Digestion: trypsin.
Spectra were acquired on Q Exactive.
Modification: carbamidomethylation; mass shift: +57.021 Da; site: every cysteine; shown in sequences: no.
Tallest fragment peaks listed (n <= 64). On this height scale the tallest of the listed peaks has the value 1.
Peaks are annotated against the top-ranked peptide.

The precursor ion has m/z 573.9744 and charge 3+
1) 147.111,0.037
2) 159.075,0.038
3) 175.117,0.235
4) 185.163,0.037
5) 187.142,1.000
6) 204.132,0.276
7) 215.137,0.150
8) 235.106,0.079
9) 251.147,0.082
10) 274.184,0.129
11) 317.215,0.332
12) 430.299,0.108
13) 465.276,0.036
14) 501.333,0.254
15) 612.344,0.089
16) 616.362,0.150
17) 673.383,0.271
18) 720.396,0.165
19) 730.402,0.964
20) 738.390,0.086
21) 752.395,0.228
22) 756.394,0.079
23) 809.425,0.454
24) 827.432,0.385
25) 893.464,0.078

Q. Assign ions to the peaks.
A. 147.111: y1 +K; 204.132: y2 +G; 317.215: y3 +L; 430.299: y4 +L; 501.333: y5 +A; 616.362: y6 +N(+0.98); 673.383: y7 +G; 730.402: y8 +G; 893.464: y9 +Y; 215.137: b2 +TI; 465.276: b4 +LH; 612.344: b5 +F; 756.394: b7 +GS; 827.432: b8 +A; 738.390: b7-H2O; 809.425: b8-H2O; 187.142: a2; 159.075: int. SA; 235.106: int. AY; 251.147: int. LH

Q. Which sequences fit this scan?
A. TILHFGSAYGGN(+0.98)ALLGK
Match confidence: 98%

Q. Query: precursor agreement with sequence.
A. The calculated m/z comes out at 573.9737, for an error of +1.3 ppm.